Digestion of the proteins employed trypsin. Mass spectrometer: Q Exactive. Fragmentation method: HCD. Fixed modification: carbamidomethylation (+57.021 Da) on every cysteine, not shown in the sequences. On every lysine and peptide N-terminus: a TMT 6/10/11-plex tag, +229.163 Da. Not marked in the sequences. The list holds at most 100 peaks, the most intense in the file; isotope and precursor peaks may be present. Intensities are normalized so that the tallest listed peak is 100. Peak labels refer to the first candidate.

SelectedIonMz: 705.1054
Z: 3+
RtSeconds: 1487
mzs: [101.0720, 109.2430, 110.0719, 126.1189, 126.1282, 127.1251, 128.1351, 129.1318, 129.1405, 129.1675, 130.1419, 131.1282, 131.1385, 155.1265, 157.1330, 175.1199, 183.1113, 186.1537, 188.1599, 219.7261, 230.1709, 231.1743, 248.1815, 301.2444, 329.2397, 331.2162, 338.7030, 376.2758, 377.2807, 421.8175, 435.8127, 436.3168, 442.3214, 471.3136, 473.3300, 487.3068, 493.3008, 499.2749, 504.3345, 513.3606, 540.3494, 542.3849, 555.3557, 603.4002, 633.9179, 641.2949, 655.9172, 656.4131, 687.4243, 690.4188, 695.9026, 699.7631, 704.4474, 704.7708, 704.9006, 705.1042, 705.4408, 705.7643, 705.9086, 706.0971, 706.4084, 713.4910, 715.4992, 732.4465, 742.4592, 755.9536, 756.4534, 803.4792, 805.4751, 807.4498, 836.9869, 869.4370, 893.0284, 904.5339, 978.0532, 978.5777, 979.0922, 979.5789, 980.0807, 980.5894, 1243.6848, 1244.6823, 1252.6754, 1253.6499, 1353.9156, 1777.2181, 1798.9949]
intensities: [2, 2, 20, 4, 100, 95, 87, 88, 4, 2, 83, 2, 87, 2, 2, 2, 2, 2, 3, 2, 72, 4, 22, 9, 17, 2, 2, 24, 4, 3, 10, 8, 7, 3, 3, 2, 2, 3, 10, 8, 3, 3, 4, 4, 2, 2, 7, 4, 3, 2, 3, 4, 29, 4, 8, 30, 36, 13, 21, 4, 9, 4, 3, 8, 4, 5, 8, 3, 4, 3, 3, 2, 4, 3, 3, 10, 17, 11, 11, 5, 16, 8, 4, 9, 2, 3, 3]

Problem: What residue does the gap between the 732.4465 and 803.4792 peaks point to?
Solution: The match is alanine (A): gap 71.0327, residue mass 71.0371.

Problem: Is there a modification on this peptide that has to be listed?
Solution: No.

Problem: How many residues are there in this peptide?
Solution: The peptide has 13 residues.

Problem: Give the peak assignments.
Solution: 376.2758 (y1+) | 504.3345 (y2+) | 603.4002 (y3+) | 732.4465 (y4+) | 803.4792 (y5+) | 904.5339 (y6+) | 1243.6848 (y9+) | 893.0284 (y12++) | 329.2397 (b1+) | 442.3214 (b2+) | 513.3606 (b3+) | 435.8127 (b4++) | 655.9172 (b8++) | 755.9536 (b10++) | 805.4751 (b11++) | 487.3068 (y2-NH3+) | 301.2444 (a1+) | 705.1042 (precursor+++) | 542.3849 (internal LAK) | 101.0720 (Q immonium) | 230.1709 (intact tag) | 126.1189 (tag reporter) | 126.1282 (tag reporter) | 127.1251 (tag reporter) | 128.1351 (tag reporter) | 129.1318 (tag reporter) | 129.1405 (tag reporter) | 130.1419 (tag reporter) | 131.1385 (tag reporter) | 231.1743 (intact tag isotope) | 377.2807 (y1+ isotope) | 436.3168 (b4++ isotope) | 656.4131 (b8++ isotope) | 705.4408 (precursor+++ isotope) | 756.4534 (b10++ isotope) | 1244.6823 (y9+ isotope)

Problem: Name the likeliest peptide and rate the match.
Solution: VLAKPQNTAEVQK
Chance of being right: 0.99

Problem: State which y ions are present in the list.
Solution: y1, y2, y3, y4, y5, y6, y9 and y12.

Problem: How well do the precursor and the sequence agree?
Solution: Calculated m/z: 705.1031; error: +3.2 ppm.

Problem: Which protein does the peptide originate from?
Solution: Poliovirus receptor (PVR, P15151), residues 141 to 153.